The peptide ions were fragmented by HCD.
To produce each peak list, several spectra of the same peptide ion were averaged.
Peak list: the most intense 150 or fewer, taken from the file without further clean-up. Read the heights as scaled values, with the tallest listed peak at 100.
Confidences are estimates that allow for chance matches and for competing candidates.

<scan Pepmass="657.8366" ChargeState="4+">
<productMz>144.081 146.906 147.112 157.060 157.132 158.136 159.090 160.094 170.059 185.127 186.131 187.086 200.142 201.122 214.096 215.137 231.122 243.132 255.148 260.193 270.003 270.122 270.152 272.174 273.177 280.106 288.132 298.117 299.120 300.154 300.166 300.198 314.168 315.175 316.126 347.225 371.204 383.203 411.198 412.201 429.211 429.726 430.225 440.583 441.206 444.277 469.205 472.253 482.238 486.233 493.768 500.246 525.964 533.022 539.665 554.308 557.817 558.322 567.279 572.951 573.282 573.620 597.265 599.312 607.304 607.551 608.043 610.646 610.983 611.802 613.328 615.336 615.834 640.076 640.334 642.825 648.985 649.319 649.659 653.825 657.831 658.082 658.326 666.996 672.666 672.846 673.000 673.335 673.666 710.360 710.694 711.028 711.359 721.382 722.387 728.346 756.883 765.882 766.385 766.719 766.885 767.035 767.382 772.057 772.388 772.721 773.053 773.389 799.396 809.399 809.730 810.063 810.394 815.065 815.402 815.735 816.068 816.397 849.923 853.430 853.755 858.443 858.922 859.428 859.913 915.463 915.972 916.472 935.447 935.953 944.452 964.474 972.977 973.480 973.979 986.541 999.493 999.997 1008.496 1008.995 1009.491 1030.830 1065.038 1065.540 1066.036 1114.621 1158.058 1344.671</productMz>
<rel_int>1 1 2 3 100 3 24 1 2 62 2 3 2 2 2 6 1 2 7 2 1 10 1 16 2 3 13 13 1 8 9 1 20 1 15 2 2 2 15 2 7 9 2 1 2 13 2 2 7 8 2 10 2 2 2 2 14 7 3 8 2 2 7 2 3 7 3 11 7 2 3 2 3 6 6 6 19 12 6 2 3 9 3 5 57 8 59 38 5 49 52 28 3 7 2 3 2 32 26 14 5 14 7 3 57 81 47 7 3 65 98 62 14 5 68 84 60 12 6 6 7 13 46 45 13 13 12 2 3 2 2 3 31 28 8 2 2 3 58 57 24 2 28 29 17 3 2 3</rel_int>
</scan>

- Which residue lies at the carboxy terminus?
  Lysine, K.

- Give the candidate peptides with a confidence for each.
  ALEWLADIWWDDKKHYNPSLK 99%

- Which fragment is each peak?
  147.112 -> y1+ +K | 260.193 -> y2+ +L | 347.225 -> y3+ +S | 444.277 -> y4+ +P | 721.382 -> y6+ +YN | 858.443 -> y7+ +H | 429.726 -> y7++ | 986.541 -> y8+ +K | 493.768 -> y8++ | 1114.621 -> y9+ +K | 557.817 -> y9++ | 615.336 -> y10++ +D | 1344.671 -> y11+ +D | 672.846 -> y11++ | 765.882 -> y12++ +W | 858.922 -> y13++ +W | 572.951 -> y13+++ | 915.463 -> y14++ +I | 610.646 -> y14+++ | 972.977 -> y15++ +D | 648.985 -> y15+++ | 1008.496 -> y16++ +A | 672.666 -> y16+++ | 1065.038 -> y17++ +L | 710.360 -> y17+++ | 772.388 -> y18+++ +W | 815.402 -> y19+++ +E | 611.802 -> y19++++ | 640.076 -> y20++++ +L | 185.127 -> b2+ +AL | 314.168 -> b3+ +E | 500.246 -> b4+ +W | 613.328 -> b5+ +L | 799.396 -> b7+ +AD | 756.883 -> y12-H2O++ | 849.923 -> y13-H2O++ | 964.474 -> y15-NH3++ | 999.493 -> y16-H2O++ | 482.238 -> b4-H2O+ | 157.132 -> a2+ | 472.253 -> a4+ | 657.831 -> precursor++++ | 201.122 -> int(SL) | 215.137 -> int(LE-CO) | 243.132 -> int(LE) | 272.174 -> int(WL-CO) | 288.132 -> int(EW-CO) | 298.117 -> int(EW-H2O) | 300.154 -> int(LAD) | 300.166 -> int(WL) | 316.126 -> int(EW) | 371.204 -> int(WLA) | 411.198 -> int(LEW-H2O) | 429.211 -> int(LEW) | 486.233 -> int(WLAD) | 159.090 -> W immonium | 158.136 -> a2+ M+1 | 160.094 -> W immonium M+1 | 186.131 -> b2+ M+1 | 273.177 -> int(WL-CO) M+1 | 299.120 -> int(EW-H2O) M+1 | 315.175 -> b3+ M+1 | 412.201 -> int(LEW-H2O) M+1 | 430.225 -> y7++ M+1 | 558.322 -> y9++ M+1 | 573.282 -> y13+++ M+1 | 573.620 -> y13+++ M+2 | 610.983 -> y14+++ M+1 | 615.834 -> y10++ M+1 | 640.334 -> y20++++ M+1 | 649.319 -> y15+++ M+1 | 649.659 -> y15+++ M+2 | 658.082 -> precursor++++ M+1 | 658.326 -> precursor++++ M+2 | 673.000 -> y16+++ M+1 | 673.335 -> y16+++ M+2 | 673.666 -> y16+++ M+3 | 710.694 -> y17+++ M+1 | 711.028 -> y17+++ M+2 | 711.359 -> y17+++ M+3 | 722.387 -> y6+ M+1 | 766.385 -> y12++ M+1 | 766.885 -> y12++ M+2 | 767.382 -> y12++ M+3 | 772.721 -> y18+++ M+1 | 773.053 -> y18+++ M+2 | 773.389 -> y18+++ M+3 | 815.735 -> y19+++ M+1 | 816.068 -> y19+++ M+2 | 816.397 -> y19+++ M+3 | 859.428 -> y13++ M+1 | 915.972 -> y14++ M+1 | 916.472 -> y14++ M+2 | 973.480 -> y15++ M+1 | 973.979 -> y15++ M+2 | 999.997 -> y16-H2O++ M+1 | 1008.995 -> y16++ M+1 | 1009.491 -> y16++ M+2 | 1065.540 -> y17++ M+1 | 1066.036 -> y17++ M+2